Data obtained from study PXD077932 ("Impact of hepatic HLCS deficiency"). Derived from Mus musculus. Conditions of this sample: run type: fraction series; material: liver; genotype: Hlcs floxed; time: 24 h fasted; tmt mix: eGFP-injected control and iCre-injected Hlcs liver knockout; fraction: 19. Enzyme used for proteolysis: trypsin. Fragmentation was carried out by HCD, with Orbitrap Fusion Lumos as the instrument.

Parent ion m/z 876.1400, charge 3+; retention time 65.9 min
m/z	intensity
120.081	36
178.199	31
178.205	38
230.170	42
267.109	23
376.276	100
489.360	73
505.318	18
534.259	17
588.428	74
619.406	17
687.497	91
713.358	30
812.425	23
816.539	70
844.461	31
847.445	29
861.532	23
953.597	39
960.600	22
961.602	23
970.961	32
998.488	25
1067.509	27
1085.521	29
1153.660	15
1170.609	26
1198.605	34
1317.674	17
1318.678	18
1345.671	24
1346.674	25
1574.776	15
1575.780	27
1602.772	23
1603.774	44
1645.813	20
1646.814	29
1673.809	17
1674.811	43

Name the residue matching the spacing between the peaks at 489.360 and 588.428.
The two peaks differ by 99.068; this matches valine (V), residue mass 99.068.

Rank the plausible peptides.
QRVEAEVGESLFQEAHEVVLK[TMT6plex], 99%

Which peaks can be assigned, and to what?
imm F 120.081, tag ion 230.170, internal HE 267.109, y1 376.276, y2 489.360, b10-H2O^2 534.259, y3 588.428, y4 687.497, b6 713.358, b7 812.425, y5 816.539, y6 953.597, b9 998.488, b10-H2O 1067.509, b10 1085.521, a11 1170.609, b11 1198.605, a12 1317.674, a12 iso1 1318.678, b12 1345.671, b12 iso1 1346.674, a14 1574.776, a14 iso1 1575.780, b14 1602.772, a15 1645.813, a15 iso1 1646.814, b15 1673.809

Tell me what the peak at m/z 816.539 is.
m/z 816.539: y5, the last 5 residues (EVVLK), charge 1+.